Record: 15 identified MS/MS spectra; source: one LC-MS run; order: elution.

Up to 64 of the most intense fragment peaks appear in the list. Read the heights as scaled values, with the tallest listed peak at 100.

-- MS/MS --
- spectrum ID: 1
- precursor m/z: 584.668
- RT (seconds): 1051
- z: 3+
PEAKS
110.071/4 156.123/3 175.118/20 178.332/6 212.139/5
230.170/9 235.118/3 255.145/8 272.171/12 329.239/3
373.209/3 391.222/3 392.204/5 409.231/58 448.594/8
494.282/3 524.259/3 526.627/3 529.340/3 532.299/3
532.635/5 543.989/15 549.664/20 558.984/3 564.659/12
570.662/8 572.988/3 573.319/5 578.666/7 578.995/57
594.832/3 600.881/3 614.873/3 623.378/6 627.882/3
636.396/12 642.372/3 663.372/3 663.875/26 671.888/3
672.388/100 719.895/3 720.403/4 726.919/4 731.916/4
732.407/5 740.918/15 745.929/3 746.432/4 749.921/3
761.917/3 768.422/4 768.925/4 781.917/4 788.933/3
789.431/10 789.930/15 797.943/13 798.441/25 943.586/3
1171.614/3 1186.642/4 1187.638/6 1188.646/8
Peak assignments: 175.118 y1 +R, 272.171 y2 +P, 409.231 y3 +H, 524.259 y4 +D, 329.239 b1 +[TMT6plex]-V, 614.873 b6++, 672.388 b7++ +D, 740.918 b8++ +H, 255.145 y2-NH3, 391.222 y3-H2O, 392.204 y3-NH3, 663.875 b7-NH3++, 731.916 b8-H2O++, 732.407 b8-NH3++, 578.666 parent-H2O+++, 578.995 parent-NH3+++, 235.118 int. HP, 110.071 Imm-H, 230.170 tag ion
Sequence: [TMT6plex]-VK[TMT6plex]QEREDHPR
Confidence: 99%
Chemical formula: C69[13C]8H128N22[15N]2O22
Bonds covered: 5 of 9
Measured neutral mass: 1750.982 Da

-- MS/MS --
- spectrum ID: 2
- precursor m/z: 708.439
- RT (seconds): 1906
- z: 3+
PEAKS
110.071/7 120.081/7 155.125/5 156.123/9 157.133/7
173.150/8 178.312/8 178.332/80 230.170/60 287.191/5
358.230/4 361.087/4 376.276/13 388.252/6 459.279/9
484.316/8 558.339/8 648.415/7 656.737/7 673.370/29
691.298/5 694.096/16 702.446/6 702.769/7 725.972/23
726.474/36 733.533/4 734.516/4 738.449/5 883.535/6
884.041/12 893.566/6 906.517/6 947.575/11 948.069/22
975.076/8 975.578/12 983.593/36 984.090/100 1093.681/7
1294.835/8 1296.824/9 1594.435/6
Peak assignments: 376.276 y1 +K[TMT6plex], 733.533 y2 +K[TMT6plex], 893.566 y3 +C[Carbamidomethyl], 1093.681 y5 +TV, 725.972 y6++ +K[TMT6plex], 883.535 y9++ +TVD, 287.191 b1 +[TMT6plex]-G, 358.230 b2 +A, 459.279 b3 +T, 558.339 b4 +V, 673.370 b5 +D, 702.769 parent-NH3+++, 230.170 tag ion, 726.474 y6++ isotope, 884.041 y9++ isotope
Sequence: [TMT6plex]-GATVDK[TMT6plex]TVC[Carbamidomethyl]K[TMT6plex]K[TMT6plex]
Confidence: 99%
Chemical formula: C82[13C]16H171N19[15N]4O25S
Bonds covered: 9 of 10
Measured neutral mass: 2122.295 Da

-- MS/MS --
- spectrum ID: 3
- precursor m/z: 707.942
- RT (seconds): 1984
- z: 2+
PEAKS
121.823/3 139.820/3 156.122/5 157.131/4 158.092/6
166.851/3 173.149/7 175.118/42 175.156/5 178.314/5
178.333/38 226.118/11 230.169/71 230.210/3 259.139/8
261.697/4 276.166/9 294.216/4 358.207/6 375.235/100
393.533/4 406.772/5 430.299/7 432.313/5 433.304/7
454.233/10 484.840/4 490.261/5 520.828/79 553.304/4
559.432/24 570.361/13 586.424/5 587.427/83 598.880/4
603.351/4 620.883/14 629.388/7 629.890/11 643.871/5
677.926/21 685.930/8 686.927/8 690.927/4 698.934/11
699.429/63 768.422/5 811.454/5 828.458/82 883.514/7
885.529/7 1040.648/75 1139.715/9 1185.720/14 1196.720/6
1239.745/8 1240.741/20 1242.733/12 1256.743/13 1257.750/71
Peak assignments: 175.118 y1 +R, 276.166 y2 +T, 375.235 y3 +V, 490.261 y4 +D, 603.351 y5 +L, 828.458 y7 +PQ, 587.427 b1 +[TMT6plex]-K[TMT6plex], 1040.648 b5, 520.828 b5++, 1139.715 b6 +V, 570.361 b6++, 620.883 b7++ +T, 158.092 y1-NH3, 259.139 y2-NH3, 358.207 y3-NH3, 559.432 a1, 698.934 parent-H2O++, 699.429 parent-NH3++, 226.118 int. PQ, 230.169 tag ion
Sequence: [TMT6plex]-K[TMT6plex]PQLDVTR
Confidence: 99%
Chemical formula: C57[13C]8H113N15[15N]2O17
Bonds covered: 6 of 7
Measured neutral mass: 1413.869 Da

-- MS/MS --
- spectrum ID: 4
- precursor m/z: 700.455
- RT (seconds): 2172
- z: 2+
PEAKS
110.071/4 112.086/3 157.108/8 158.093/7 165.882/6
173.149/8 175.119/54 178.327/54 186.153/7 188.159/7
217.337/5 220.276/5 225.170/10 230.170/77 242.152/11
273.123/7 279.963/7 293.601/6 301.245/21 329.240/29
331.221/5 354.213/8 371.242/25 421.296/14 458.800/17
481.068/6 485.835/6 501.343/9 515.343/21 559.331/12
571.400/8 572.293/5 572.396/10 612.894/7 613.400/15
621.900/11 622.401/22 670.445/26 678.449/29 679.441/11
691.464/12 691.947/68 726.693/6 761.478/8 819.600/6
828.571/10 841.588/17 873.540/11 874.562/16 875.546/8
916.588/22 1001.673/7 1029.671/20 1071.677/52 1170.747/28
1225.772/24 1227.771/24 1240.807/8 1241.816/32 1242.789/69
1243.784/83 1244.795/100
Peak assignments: 175.119 y1 +R, 371.242 y3 +PV, 841.588 y5 +K[TMT6plex]I, 421.296 y5++, 1071.677 y7 +TE, 329.240 b1 +[TMT6plex]-V, 559.331 b3 +TE, 916.588 b4 +K[TMT6plex], 458.800 b4++, 1029.671 b5 +I, 515.343 b5++, 613.400 b7++ +PV, 157.108 y1-H2O, 158.093 y1-NH3, 354.213 y3-NH3, 301.245 a1, 691.464 parent-H2O++, 691.947 parent-NH3++, 112.086 Imm-R-NH3, 230.170 tag ion
Sequence: [TMT6plex]-VTEK[TMT6plex]IPVR
Confidence: 95%
Chemical formula: C58[13C]8H116N14[15N]2O16
Bonds covered: 5 of 7
Measured neutral mass: 1398.895 Da

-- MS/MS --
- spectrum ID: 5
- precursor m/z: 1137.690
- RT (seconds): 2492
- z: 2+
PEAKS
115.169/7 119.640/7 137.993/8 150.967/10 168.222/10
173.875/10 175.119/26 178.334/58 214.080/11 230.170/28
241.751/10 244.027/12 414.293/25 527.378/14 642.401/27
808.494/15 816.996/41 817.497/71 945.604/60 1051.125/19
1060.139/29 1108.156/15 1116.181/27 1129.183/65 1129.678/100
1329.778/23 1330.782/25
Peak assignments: 175.119 y1 +R, 945.604 y6, 816.996 y10++, 414.293 b2 +[TMT6plex]-AL, 527.378 b3 +L, 642.401 b4 +D, 1329.778 b8, 1129.183 parent-NH3++, 230.170 tag ion, 817.497 y10++ isotope, 1129.678 parent-NH3++ isotope, 1330.782 b8 isotope
Sequence: [TMT6plex]-ALLDNTK[TMT6plex]DK[TMT6plex]NTVVR
Confidence: 90%
Chemical formula: C91[13C]12H179N24[15N]3O29
Bonds covered: 5 of 13
Measured neutral mass: 2273.365 Da

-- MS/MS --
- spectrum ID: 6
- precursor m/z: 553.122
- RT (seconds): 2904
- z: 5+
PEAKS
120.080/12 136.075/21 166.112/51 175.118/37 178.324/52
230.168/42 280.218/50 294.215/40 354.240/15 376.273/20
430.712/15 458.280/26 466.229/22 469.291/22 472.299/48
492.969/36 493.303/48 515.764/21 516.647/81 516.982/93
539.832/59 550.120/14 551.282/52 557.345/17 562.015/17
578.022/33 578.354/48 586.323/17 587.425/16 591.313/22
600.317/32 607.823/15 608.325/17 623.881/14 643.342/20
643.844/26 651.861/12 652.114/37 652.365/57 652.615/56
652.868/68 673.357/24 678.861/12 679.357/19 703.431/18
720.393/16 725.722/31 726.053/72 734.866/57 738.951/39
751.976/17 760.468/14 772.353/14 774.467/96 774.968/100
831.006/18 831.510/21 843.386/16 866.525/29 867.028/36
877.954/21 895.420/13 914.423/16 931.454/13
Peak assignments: 175.118 y1 +R, 166.112 y2++ +R, 430.712 y7++, 931.454 y8 +A, 466.229 y8++, 515.764 y9++ +V, 551.282 y10++ +A, 607.823 y11++ +I, 643.342 y12++ +A, 678.861 y13++ +A, 725.722 y22+++, 587.425 b1 +[TMT6plex]-K[TMT6plex], 294.215 b1++, 703.431 b10++, 469.291 b10+++, 738.951 b11++ +A, 492.969 b11+++, 774.467 b12++ +A, 516.647 b12+++, 831.006 b13++ +I, 866.525 b14++ +A, 578.022 b14+++, 772.353 y6-NH3, 843.386 y7-NH3, 914.423 y8-NH3, 623.881 b8-NH3++, 230.168 tag ion, 493.303 b11+++ isotope, 516.982 b12+++ isotope, 578.354 b14+++ isotope, 608.325 y11++ isotope, 643.844 y12++ isotope, 679.357 y13++ isotope, 726.053 y22+++ isotope, 774.968 b12++ isotope, 831.510 b13++ isotope, 867.028 b14++ isotope
Sequence: [TMT6plex]-K[TMT6plex]PPARPSAAAAAIAVAAAEEERR
Confidence: 90%
Chemical formula: C114[13C]8H207N35[15N]2O35
Bonds covered: 10 of 22
Measured neutral mass: 2760.574 Da

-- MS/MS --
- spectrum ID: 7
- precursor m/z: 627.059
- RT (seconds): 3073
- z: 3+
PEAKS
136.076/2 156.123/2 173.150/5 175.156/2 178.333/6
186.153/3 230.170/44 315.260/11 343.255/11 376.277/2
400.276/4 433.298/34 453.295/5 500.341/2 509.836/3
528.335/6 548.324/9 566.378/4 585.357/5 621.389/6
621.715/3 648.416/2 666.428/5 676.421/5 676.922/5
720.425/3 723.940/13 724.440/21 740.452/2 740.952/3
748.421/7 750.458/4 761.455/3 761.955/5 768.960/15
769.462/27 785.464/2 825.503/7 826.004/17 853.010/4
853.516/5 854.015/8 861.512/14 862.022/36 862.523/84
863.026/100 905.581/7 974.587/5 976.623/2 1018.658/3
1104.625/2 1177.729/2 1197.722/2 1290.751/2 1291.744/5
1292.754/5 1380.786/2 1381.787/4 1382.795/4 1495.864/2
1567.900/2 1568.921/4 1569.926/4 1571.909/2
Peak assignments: 376.277 y1 +K[TMT6plex], 433.298 y2 +G, 548.324 y3 +D, 905.581 y4 +K[TMT6plex], 453.295 y4++, 1018.658 y5 +I, 509.836 y5++, 566.378 y6++ +L, 676.421 y8++ +GY, 740.452 y9++ +Q, 768.960 y10++ +G, 343.255 b1 +[TMT6plex]-I, 400.276 b2 +G, 528.335 b3 +Q, 585.357 b4 +G, 748.421 b5 +Y, 861.512 b6 +L, 974.587 b7 +I, 666.428 b8++ +K[TMT6plex], 723.940 b9++ +D, 315.260 a1, 500.341 a3, 720.425 a5, 621.389 parent-NH3+++, 136.076 Imm-Y, 230.170 tag ion, 676.922 y8++ isotope, 724.440 b9++ isotope, 740.952 y9++ isotope, 769.462 y10++ isotope
Sequence: [TMT6plex]-IGQGYLIK[TMT6plex]DGK[TMT6plex]
Confidence: 99%
Chemical formula: C78[13C]12H150N17[15N]3O22
Bonds covered: 10 of 10
Measured neutral mass: 1878.155 Da

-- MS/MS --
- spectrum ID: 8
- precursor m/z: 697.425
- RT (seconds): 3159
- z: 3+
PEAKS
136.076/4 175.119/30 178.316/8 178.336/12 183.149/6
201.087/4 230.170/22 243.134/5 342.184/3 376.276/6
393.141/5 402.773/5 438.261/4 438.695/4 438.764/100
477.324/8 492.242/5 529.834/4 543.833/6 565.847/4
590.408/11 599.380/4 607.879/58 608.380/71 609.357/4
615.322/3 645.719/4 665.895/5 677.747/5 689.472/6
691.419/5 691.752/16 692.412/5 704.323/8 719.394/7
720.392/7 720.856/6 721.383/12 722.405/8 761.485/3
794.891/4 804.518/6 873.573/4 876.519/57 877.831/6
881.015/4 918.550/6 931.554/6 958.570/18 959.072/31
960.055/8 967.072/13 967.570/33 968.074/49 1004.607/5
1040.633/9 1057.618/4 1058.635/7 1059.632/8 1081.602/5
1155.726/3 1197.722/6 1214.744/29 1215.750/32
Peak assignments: 175.119 y1 +R, 873.573 y5, 1004.607 y6 +M, 1214.744 y8 +PI, 607.879 y8++, 761.485 b3 +[TMT6plex]-SK[TMT6plex]S, 876.519 b4 +D, 438.764 b4++, 543.833 b6++ +PI, 609.357 b7++ +M, 665.895 b8++ +L, 958.570 b11++ +LK[TMT6plex]D, 1197.722 y8-NH3, 691.419 parent-H2O+++, 691.752 parent-NH3+++, 342.184 int. PIM, 230.170 tag ion, 608.380 y8++ isotope, 959.072 b11++ isotope, 1215.750 y8 isotope
Sequence: [TMT6plex]-SK[TMT6plex]SDPIMLLK[TMT6plex]DR
Confidence: 99%
Chemical formula: C84[13C]12H167N20[15N]3O25S
Bonds covered: 6 of 11
Measured neutral mass: 2089.253 Da

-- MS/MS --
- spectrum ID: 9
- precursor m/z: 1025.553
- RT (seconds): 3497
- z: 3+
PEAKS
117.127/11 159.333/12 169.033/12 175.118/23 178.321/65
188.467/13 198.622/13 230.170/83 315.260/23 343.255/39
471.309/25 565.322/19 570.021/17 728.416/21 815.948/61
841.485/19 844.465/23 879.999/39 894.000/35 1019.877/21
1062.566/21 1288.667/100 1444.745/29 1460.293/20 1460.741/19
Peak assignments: 175.118 y1 +R, 565.322 y5, 1062.566 y10, 1288.667 y12 +PE, 1444.745 y14 +GV, 343.255 b1 +[TMT6plex]-I, 471.309 b2 +Q, 728.416 b5 +AGE, 841.485 b6 +I, 815.948 b11++, 844.465 b12++ +G, 894.000 b13++ +V, 315.260 a1, 1019.877 parent-NH3+++, 230.170 tag ion
Sequence: [TMT6plex]-IQAGEIGEMK[TMT6plex]DGVPEGAQLQGPVHR
Confidence: 90%
Chemical formula: C127[13C]8H222N36[15N]2O41S
Bonds covered: 10 of 24
Measured neutral mass: 3073.637 Da

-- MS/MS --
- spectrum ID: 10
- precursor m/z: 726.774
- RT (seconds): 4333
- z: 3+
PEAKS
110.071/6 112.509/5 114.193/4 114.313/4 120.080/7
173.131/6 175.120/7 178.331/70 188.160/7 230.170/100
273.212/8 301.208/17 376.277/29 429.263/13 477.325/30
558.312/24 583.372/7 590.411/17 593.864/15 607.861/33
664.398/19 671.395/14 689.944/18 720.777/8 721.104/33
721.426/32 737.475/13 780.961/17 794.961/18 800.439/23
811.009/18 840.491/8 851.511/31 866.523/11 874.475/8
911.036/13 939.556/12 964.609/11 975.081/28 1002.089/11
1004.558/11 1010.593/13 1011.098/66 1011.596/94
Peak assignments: 376.277 y1 +K[TMT6plex], 477.325 y2 +T, 590.411 y3 +L, 737.475 y4 +F, 851.511 y5 +N, 964.609 y6 +L, 689.944 y8++ +GK[TMT6plex], 811.009 y10++ +LE, 939.556 y12++ +QE, 301.208 b1 +[TMT6plex]-A, 429.263 b2 +Q, 558.312 b3 +E, 671.395 b4 +L, 800.439 b5 +E, 607.861 b7++ +GK[TMT6plex], 664.398 b8++ +L, 721.426 b9++ +N, 794.961 b10++ +F, 866.523 y11-H2O++, 273.212 a1, 720.777 parent-H2O+++, 721.104 parent-NH3+++, 120.080 Imm-F, 230.170 tag ion
Sequence: [TMT6plex]-AQELEGK[TMT6plex]LNFLTK[TMT6plex]
Confidence: 99%
Chemical formula: C91[13C]12H171N20[15N]3O27
Bonds covered: 11 of 12
Measured neutral mass: 2177.300 Da

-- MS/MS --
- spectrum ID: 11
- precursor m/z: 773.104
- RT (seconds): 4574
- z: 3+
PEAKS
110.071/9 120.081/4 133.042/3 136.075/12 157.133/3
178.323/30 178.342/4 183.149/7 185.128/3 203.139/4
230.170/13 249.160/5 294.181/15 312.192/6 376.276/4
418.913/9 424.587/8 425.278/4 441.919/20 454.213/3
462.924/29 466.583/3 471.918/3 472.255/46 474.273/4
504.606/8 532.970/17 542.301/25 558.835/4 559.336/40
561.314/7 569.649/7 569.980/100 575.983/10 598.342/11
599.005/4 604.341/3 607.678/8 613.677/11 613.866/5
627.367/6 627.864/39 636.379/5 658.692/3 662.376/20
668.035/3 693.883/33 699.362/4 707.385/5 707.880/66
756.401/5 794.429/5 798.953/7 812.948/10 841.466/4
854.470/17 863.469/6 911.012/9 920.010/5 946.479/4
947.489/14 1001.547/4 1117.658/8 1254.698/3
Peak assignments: 203.139 y2 +AL, 1117.658 b7, 559.336 b7++, 627.864 b8++ +H, 707.880 b9++ +C[Carbamidomethyl], 756.401 b10++ +P, 812.948 b11++ +I, 863.469 b12++ +T, 920.010 b13++ +L, 1001.547 b14++ +Y, 185.128 y2-H2O, 699.362 b9-NH3++, 854.470 b12-H2O++, 911.012 b13-H2O++, 294.181 int. PIT-H2O, 312.192 int. PIT, 425.278 int. PITL, 110.071 Imm-H, 133.042 Imm-C(cam), 136.075 Imm-Y, 230.170 tag ion
Sequence: [TMT6plex]-SK[TMT6plex]ALGSDHC[Carbamidomethyl]PITLYLAL
Confidence: 99%
Chemical formula: C99[13C]8H175N23[15N]2O29S
Bonds covered: 9 of 16
Measured neutral mass: 2316.290 Da

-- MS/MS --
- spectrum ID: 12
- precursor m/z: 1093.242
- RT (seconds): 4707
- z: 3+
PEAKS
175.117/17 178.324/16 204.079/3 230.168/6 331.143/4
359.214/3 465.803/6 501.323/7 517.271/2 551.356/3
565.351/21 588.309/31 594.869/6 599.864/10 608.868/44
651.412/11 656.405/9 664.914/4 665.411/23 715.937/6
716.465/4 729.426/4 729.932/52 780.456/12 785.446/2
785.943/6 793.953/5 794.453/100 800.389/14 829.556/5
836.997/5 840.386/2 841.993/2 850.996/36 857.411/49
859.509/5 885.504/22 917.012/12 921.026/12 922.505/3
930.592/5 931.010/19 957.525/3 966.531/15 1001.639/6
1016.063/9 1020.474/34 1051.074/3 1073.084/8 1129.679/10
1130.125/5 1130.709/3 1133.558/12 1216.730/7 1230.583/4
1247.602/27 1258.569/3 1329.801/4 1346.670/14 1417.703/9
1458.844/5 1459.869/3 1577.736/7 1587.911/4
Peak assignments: 175.117 y1 +R, 517.271 y4 +QVD, 588.309 y5 +A, 800.389 y7 +PD, 857.411 y8 +G, 1020.474 y9 +Y, 1133.558 y10 +L, 1247.602 y11 +N, 1346.670 y12 +V, 1417.703 y13 +A, 1577.736 y14 +C[Carbamidomethyl], 359.214 b1 +[TMT6plex]-E, 716.465 b2 +K[TMT6plex], 829.556 b3 +I, 465.803 b4++ +T, 1001.639 b5 +A, 501.323 b5++, 565.351 b6++ +Q, 1216.730 b7 +S, 608.868 b7++, 665.411 b8++ +I, 1458.844 b9 +E, 729.932 b9++, 1587.911 b10 +E, 794.453 b10++, 850.996 b11++ +L, 931.010 b12++ +C[Carbamidomethyl], 966.531 b13++ +A, 1016.063 b14++ +V, 1073.084 b15++ +N, 840.386 y8-NH3, 1230.583 y11-NH3, 599.864 b7-H2O++, 656.405 b8-H2O++, 785.446 b10-H2O++, 785.943 b10-NH3++, 841.993 b11-H2O++, 922.505 b12-NH3++, 957.525 b13-H2O++, 331.143 int. C[Carbamidomethyl]AV, 230.168 tag ion
Sequence: [TMT6plex]-EK[TMT6plex]ITAQSIEELC[Carbamidomethyl]AVNLYGPDAQVDR
Confidence: 99%
Chemical formula: C136[13C]8H235N35[15N]2O47S
Bonds covered: 21 of 24
Measured neutral mass: 3276.704 Da

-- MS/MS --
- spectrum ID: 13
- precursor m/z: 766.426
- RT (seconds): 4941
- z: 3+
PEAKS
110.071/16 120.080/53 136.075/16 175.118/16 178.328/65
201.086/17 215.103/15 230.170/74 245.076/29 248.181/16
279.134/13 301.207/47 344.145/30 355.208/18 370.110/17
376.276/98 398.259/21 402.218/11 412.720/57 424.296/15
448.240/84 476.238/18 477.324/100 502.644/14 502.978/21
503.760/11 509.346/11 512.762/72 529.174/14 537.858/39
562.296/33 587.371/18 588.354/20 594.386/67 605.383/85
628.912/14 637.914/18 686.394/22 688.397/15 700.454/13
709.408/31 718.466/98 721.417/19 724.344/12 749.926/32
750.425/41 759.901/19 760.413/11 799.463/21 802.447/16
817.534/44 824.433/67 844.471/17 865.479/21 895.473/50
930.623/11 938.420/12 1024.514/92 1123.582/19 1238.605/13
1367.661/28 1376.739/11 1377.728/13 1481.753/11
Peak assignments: 376.276 y1 +K[TMT6plex], 477.324 y2 +T, 605.383 y3 +Q, 718.466 y4 +L, 817.534 y5 +V, 930.623 y6 +L, 301.207 b1 +[TMT6plex]-A, 398.259 b2 +P, 594.386 b4 +PV, 709.408 b5 +D, 824.433 b6 +D, 895.473 b7 +A, 1024.514 b8 +E, 1123.582 b9 +V, 1238.605 b10 +D, 1367.661 b11 +E, 587.371 y3-H2O, 588.354 y3-NH3, 700.454 y4-H2O, 201.086 int. AE, 215.103 int. VD, 245.076 int. DE, 344.145 int. EVD, 230.170 tag ion
Sequence: [TMT6plex]-APPVDDAEVDELVLQTK[TMT6plex]
Confidence: 99%
Chemical formula: C96[13C]8H171N21[15N]2O34
Bonds covered: 15 of 16
Measured neutral mass: 2296.256 Da

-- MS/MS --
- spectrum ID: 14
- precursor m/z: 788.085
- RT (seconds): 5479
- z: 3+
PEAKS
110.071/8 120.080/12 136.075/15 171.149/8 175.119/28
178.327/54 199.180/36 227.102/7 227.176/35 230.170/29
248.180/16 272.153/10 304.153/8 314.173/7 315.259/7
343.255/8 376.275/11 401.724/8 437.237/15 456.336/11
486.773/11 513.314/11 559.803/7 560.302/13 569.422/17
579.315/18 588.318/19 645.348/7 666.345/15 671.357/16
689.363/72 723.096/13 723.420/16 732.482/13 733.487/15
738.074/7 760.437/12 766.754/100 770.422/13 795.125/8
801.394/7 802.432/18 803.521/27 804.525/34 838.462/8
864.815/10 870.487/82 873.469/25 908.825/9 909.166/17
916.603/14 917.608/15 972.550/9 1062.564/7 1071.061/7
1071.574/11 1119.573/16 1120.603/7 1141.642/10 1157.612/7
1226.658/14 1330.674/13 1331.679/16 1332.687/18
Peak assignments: 175.119 y1 +R, 304.153 y4++ +M[Oxidation]ER, 560.302 b3 +[TMT6plex]-QMA, 802.432 b5 +EI, 873.469 b6 +A, 972.550 b7 +V, 1157.612 b9 +NA, 272.153 y4-CH4SO++, 766.754 parent-CH4SO+++, 230.170 tag ion
Sequence: [TMT6plex]-QMAEIAVNAVLTVADM[Oxidation]ERR
Confidence: 90%
Chemical formula: C96[13C]4H173N28[15N]O32S2
Bonds covered: 7 of 18
Measured neutral mass: 2361.233 Da

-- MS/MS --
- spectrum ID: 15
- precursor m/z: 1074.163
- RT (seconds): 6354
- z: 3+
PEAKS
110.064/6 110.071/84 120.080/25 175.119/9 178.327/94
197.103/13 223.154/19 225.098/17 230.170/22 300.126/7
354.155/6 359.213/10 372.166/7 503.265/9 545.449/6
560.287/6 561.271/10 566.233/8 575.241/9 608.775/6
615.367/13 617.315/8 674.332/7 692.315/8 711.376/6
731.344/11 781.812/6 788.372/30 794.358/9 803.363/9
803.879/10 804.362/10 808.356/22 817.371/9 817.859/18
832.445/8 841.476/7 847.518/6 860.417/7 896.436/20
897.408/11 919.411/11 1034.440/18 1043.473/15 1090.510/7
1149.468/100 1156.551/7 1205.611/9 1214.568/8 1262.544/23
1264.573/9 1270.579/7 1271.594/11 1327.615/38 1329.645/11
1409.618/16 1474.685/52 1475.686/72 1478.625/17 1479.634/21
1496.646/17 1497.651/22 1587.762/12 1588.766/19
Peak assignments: 175.119 y1 +R, 561.271 y5, 692.315 y6 +M, 1043.473 y9 +FGF, 1156.551 y10 +L, 1270.579 y12 +GG, 1327.615 y13 +G, 1474.685 y14 +F, 1587.762 y15 +I, 359.213 b1 +[TMT6plex]-E, 503.265 b3 +GS, 560.287 b4 +G, 617.315 b5 +G, 674.332 b6 +G, 731.344 b7 +G, 788.372 b8 +G, 919.411 b9 +M, 1034.440 b10 +D, 1149.468 b11 +D, 1262.544 b12 +I, 1409.618 b13 +F, 1496.646 b14 +S, 817.371 b15++ +H, 1478.625 b14-H2O, 808.356 b15-H2O++, 197.103 int. SH-CO, 225.098 int. SH, 354.155 int. FSH-H2O, 372.166 int. FSH, 110.071 Imm-H, 120.080 Imm-F, 230.170 tag ion, 1475.686 y14 isotope, 1479.634 b14-H2O isotope, 1497.651 b14 isotope, 1588.766 y15 isotope
Sequence: [TMT6plex]-EGSGGGGGMDDIFSHIFGGGLFGFMGNQSR
Confidence: 99%
Chemical formula: C137[13C]4H207N38[15N]O44S2
Bonds covered: 22 of 29
Measured neutral mass: 3219.467 Da

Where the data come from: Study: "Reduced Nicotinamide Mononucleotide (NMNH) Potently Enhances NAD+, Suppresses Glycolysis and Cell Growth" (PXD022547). Material from Homo sapiens was analysed. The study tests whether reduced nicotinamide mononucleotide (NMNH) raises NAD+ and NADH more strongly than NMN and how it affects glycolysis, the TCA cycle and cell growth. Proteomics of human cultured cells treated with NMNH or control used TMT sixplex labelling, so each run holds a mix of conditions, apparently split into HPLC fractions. Proteins extracted in 8 M urea, reduced, alkylated, trypsin digested 14 h, TMT sixplex labelled, pooled, desalted, HPLC fractionated; nano-LC-MS/MS on Orbitrap Fusion Lumos in data-dependent acquisition. Experimental condition: material: cultured cells. The peptides result from digestion with trypsin. Note that the data were acquired on Orbitrap Fusion Lumos with HCD fragmentation.